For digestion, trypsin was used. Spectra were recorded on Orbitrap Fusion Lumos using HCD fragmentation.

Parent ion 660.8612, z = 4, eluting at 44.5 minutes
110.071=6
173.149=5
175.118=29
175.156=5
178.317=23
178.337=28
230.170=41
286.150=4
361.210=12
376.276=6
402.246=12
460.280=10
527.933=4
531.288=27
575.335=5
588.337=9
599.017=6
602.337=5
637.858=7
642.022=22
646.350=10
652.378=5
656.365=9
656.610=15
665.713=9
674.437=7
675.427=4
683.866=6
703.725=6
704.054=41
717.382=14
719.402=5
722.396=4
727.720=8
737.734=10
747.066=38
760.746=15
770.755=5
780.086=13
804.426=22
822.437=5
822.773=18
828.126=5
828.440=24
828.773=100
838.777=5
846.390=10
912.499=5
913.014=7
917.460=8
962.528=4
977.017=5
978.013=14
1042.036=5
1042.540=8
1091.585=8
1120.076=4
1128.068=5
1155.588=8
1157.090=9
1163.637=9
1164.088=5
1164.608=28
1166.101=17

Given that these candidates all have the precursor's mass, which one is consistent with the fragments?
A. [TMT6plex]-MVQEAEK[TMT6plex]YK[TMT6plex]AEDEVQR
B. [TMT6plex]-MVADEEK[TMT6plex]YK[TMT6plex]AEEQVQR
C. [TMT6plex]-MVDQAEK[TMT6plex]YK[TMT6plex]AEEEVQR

[TMT6plex]-MVQEAEK[TMT6plex]YK[TMT6plex]AEDEVQR, listed as A.

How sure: very high
Explained peaks:
  175.12 y1
  230.17 intact tag
  286.15 y2-NH3
  361.21 b1
  402.25 y3
  460.28 b2
  531.29 y4
  575.34 y10^3
  588.34 b3
  599.02 b9^3
  602.34 y8^2
  637.86 b7^2
  642.02 y12^3
  656.37 precursor-H2O^4
  656.61 precursor-NH3^4
  665.71 b11^3
  683.87 y9^2
  704.05 b12^3
  717.38 b4
  719.40 b8^2
  727.72 y14^3
  747.07 b13^3
  760.75 y15^3
  780.09 b14^3
  822.77 b15^3
  846.39 y7
  917.46 b6
  962.53 y12^2